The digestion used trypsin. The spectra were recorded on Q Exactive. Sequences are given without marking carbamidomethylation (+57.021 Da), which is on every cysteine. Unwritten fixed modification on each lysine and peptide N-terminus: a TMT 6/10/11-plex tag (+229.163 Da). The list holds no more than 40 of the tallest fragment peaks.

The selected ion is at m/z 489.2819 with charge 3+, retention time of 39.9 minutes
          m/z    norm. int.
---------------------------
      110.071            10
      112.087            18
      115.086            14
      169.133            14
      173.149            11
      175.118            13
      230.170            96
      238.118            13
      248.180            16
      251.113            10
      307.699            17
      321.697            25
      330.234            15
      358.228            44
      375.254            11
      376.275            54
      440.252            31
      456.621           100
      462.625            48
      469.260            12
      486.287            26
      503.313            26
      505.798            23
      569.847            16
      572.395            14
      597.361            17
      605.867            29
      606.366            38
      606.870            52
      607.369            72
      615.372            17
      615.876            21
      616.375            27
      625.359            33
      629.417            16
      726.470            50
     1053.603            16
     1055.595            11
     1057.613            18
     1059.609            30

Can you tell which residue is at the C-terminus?
The residue is lysine (K).

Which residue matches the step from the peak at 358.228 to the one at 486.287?
gap=128.059; residue=glutamine (Q); residue mass=128.059

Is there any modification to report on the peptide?
Yes, the following: phosphorylation on T6.

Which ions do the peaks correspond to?
376.275 is y1, 358.228 is b1, 486.287 is b2, 321.697 is b3++, 572.395 is y3-H3PO4, 629.417 is y4-H3PO4, 726.470 is y5-H3PO4, 469.260 is b2-NH3, 625.359 is b3-NH3, 440.252 is b6-H3PO4++, 330.234 is a1, 456.621 is precursor-H3PO4+++, 112.087 is imm. R-NH3, 230.170 is whole tag

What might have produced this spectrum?
QQRPGT(ph)IK
Confidence: 99%
Alternative assignments: -